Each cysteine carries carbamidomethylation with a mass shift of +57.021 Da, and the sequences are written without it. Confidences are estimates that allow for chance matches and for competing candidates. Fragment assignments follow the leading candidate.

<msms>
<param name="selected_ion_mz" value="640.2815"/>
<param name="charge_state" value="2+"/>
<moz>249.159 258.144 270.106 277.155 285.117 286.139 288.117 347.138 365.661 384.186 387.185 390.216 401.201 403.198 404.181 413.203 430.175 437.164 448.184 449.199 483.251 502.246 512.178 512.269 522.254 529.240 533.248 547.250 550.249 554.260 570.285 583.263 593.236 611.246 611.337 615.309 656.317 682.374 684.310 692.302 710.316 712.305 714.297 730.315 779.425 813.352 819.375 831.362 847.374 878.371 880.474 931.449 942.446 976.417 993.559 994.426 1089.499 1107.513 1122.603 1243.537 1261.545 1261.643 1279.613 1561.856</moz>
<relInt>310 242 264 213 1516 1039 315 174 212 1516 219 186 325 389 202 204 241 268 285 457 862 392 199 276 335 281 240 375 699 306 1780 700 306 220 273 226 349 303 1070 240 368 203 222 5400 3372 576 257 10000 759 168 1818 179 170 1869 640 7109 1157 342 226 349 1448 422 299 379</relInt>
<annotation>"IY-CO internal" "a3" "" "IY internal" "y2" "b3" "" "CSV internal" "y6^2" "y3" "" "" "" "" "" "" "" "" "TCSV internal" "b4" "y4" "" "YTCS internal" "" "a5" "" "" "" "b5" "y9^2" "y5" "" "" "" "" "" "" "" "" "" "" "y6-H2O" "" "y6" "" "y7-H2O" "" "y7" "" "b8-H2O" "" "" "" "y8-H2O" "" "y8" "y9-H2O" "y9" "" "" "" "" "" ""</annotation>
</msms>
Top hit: GDIYTCSVVHE
Assignment confidence: 0.99
Chemical formula: C54H82N14O20S
Calculated monoisotopic mass: 1278.5551 Da
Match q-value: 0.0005
Observed mass: 1278.548 Da
Order taken from the database: G1-D2, H10-E11

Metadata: The analysed material came from Rattus norvegicus. Experimental condition: material: mesenteric artery; extract: anti-acetylated tubulin immunoprecipitation, trypsin and Glu-C digest. Protease used: trypsin. The instrument used was timsTOF Pro. Peaks come from MaxQuant's processed lists, in which most multiply charged fragments are given as 1+.